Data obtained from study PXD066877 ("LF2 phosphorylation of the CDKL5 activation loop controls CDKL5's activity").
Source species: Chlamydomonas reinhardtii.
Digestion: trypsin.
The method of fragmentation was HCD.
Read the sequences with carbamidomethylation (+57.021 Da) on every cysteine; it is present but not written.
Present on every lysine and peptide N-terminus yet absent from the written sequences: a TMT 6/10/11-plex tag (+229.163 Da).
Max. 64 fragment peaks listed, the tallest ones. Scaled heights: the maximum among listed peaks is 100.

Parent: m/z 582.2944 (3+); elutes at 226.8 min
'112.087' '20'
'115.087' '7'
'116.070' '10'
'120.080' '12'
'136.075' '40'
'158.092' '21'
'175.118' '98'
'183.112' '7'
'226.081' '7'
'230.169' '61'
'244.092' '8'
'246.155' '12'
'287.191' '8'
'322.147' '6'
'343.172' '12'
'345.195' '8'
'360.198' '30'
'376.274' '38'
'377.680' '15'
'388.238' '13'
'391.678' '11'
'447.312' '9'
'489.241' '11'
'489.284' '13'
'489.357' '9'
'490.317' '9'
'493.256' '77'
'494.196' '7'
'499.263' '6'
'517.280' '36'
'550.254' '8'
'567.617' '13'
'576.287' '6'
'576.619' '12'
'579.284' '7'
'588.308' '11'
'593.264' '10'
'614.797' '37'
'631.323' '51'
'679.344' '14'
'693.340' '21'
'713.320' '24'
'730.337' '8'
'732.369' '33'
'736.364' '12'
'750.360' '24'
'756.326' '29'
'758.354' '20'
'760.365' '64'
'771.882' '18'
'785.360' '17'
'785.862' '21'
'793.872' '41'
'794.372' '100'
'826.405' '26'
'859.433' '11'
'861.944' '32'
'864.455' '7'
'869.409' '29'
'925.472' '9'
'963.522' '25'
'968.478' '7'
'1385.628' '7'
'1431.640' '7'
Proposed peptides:
1) GTENEVLYVENAR and a sodium ion in place of a proton (+21.982 Da), position not fixed by the fragments (confidence 90%)
Observed mass: 1743.861 Da
Interpreted peaks: 112.087 (immonium R-NH3), 136.075 (immonium Y), 158.092 (y1-NH3), 175.118 (y1), 230.169 (whole tag), 246.155 (y2), 287.191 (b1), 343.172 (y3-NH3), 360.198 (y3), 388.238 (b2), 489.241 (y4), 489.284 (a3), 517.280 (b3), 576.287 (p-H2O(3+)), 576.619 (p-NH3(3+)), 588.308 (y5), 614.797 (y10(2+)), 631.323 (b4), 864.455 (y7), 963.522 (y8)